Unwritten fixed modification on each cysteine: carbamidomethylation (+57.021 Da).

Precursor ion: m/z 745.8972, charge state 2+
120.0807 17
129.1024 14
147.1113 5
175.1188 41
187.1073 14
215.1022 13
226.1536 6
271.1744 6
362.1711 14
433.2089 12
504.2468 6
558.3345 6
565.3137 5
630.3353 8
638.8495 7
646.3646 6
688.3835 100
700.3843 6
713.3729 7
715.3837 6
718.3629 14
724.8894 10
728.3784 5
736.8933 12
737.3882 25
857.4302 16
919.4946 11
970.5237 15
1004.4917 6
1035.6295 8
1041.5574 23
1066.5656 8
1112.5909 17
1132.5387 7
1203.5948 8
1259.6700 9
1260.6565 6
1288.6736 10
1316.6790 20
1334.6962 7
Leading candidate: DVFAALRCAQALR
Probability: 99%
Lower-ranked matches: n/a
PTMs: only the fixed ones
Formula: C64H107N21O18S
Precursor error: -1.7 ppm
Explained intensity: 80%
Neutral mass: 1489.780 Da
What each peak is:
120.0807 17 imm F
129.1024 14 n/a
147.1113 5 n/a
175.1188 41 y1
187.1073 14 a2
215.1022 13 b2
226.1536 6 n/a
271.1744 6 y2-NH3
362.1711 14 b3
433.2089 12 b4
504.2468 6 b5
558.3345 6 y5
565.3137 5 y10++
630.3353 8 y11-NH3++
638.8495 7 y11++
646.3646 6 n/a
688.3835 100 y12++
700.3843 6 n/a
713.3729 7 n/a
715.3837 6 n/a
718.3629 14 y6
724.8894 10 n/a
728.3784 5 n/a
736.8933 12 prec-H2O++
737.3882 25 prec-NH3++
857.4302 16 y7-NH3
919.4946 11 n/a
970.5237 15 y8-NH3
1004.4917 6 b9
1035.6295 8 n/a
1041.5574 23 y9-NH3
1066.5656 8 n/a
1112.5909 17 y10-NH3
1132.5387 7 b10
1203.5948 8 b11
1259.6700 9 y11-NH3
1260.6565 6 n/a
1288.6736 10 a12
1316.6790 20 b12
1334.6962 7 n/a

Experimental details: Conditions of this sample: run type: standard. Fragmentation method: HCD. The peptides are synthetic standards.